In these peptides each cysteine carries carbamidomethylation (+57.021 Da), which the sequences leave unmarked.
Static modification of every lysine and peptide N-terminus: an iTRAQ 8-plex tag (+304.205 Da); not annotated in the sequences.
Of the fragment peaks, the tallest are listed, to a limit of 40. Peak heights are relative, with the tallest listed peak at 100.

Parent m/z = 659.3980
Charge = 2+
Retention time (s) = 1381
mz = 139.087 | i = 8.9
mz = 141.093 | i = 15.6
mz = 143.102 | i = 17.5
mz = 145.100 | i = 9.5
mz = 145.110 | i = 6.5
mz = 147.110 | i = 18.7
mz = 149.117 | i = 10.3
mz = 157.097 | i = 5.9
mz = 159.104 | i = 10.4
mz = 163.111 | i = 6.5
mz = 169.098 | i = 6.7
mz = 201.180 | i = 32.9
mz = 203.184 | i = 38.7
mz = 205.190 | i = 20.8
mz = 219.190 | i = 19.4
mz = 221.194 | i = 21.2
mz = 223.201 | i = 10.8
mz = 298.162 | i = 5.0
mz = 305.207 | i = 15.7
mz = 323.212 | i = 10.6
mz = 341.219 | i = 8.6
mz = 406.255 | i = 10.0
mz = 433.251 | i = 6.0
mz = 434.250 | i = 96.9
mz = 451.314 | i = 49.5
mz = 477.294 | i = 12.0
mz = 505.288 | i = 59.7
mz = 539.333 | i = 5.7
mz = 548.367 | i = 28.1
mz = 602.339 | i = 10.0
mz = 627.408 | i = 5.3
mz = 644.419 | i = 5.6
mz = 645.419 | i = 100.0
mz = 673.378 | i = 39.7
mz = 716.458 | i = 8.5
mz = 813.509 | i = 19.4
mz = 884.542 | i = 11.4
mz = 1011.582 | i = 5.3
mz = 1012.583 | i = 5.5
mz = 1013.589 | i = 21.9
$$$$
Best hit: EAPAPPK (confidence 0.99)
Chemical formula: C46[13C]14H100N14[15N]2O16 | Matched intensity: 57% | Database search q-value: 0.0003 | Observed mass: 1316.781 Da | Order not fixed by the main ion series: none
Annotation:
- AP internal, 169.098
- a1+, 406.255
- b1+, 434.250
- y1+, 451.314
- a2+, 477.294
- b2+, 505.288
- y2+, 548.367
- b3+, 602.339
- y3-H2O+, 627.408
- y3+, 645.419
- b4+, 673.378
- y4+, 716.458
- y5+, 813.509
- y6+, 884.542

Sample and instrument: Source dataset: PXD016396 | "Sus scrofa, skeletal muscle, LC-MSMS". Source organism: Sus scrofa domesticus. Muscle lysed in SDS/urea buffer with PMSF, reduced with TCEP, alkylated with iodoacetamide, trypsin digested, iTRAQ 8-plex labelled, pooled and fractionated; nano-LC-MS/MS on an Orbitrap instrument. Experimental condition: run type: fraction series; strain: Duroc x Landrace x Large White crossbred; material: longissimus dorsi skeletal muscle; multiplexed diets: control (1.31% lysine), lysine deficiency (0.83% lysine), lysine rescue, pooled reference; fraction: 8. Enzyme: trypsin. Acquired on Orbitrap Fusion with HCD.